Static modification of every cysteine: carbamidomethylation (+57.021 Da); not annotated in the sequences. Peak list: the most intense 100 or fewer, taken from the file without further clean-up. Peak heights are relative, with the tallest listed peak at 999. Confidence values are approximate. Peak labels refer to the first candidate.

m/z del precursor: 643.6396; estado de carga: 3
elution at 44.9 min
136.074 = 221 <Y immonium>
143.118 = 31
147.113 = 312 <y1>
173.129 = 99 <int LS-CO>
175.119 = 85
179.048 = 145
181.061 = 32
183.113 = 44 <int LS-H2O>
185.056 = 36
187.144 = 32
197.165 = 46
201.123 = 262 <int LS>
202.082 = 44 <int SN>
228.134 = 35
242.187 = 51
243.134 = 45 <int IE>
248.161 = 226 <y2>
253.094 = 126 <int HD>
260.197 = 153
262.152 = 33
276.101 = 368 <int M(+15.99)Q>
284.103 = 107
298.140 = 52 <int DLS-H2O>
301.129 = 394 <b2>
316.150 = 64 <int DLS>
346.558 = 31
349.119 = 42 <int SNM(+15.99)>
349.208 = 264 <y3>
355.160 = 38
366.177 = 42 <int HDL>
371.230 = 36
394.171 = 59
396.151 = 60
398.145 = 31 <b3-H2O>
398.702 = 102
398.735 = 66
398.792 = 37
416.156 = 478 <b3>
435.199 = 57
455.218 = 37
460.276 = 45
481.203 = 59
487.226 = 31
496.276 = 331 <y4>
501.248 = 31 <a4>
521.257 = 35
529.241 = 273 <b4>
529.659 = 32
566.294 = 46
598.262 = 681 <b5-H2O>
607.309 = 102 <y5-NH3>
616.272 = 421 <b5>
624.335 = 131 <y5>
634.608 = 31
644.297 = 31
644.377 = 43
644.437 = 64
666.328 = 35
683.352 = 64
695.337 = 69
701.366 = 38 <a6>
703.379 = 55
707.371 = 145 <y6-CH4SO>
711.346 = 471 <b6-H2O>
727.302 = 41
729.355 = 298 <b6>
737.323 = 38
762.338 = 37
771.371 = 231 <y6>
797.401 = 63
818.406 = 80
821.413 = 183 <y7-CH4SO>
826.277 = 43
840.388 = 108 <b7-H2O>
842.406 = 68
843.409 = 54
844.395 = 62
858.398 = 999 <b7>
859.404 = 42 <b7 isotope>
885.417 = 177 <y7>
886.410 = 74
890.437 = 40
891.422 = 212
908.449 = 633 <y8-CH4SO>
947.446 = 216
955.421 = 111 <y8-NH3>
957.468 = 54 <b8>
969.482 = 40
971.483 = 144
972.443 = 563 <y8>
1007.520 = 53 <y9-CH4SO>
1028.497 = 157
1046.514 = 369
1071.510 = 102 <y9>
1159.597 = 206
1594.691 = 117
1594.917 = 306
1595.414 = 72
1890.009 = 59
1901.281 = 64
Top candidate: YHDLSIEVSNM(+15.99)QFTTK [firm, 99%]
PTMs: oxidation on M11
Molecular formula: C84H129N21O29S
Precursor error: -0.8 ppm
Cleavages seen: 14 of 15
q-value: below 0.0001

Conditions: Derived from Schistosoma mansoni. Conditions of this sample: material: esophageal fragment; time: adult, 45 days after mouse infection. The proteins had been digested by trypsin.